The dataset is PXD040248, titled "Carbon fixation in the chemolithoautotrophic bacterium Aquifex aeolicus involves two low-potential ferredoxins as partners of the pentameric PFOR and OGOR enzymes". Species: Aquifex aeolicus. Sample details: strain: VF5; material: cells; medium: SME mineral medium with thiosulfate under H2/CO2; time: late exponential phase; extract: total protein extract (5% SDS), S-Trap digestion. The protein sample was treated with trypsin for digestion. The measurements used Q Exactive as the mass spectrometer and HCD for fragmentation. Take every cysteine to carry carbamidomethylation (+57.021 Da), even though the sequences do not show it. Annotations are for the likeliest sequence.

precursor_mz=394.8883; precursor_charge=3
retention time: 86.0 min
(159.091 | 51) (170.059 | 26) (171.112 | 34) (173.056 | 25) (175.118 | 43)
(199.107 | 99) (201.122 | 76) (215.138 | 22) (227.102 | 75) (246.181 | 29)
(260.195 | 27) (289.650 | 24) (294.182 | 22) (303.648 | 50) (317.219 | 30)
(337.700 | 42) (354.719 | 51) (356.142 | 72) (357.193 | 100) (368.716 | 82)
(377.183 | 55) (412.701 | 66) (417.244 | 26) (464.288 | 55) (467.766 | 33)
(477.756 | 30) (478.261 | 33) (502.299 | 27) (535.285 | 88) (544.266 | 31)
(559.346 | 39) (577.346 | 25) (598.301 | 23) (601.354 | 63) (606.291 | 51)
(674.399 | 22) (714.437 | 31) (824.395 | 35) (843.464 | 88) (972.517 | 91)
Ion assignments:
246.181,y2 +VK
317.219,y3 +A
464.288,y4 +F
601.354,y5 +H
714.437,y6 +L
843.464,y7 +E
972.517,y8 +E
535.285,y9^2 +P
357.193,y9^3
477.756,y8-18^2
606.291,internal-PEELH
478.261,y8-18^2 iso1
Hits:
1. IPEELHFAVK, almost certain
Elemental formula: C56H87N13O15
Monoisotopic mass: 1181.6445 Da
Precursor error: -1.2 ppm
Explained intensity: 36%
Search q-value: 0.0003
Taxon: Aquifex aeolicus
Order not shown by the fragments: V9-K10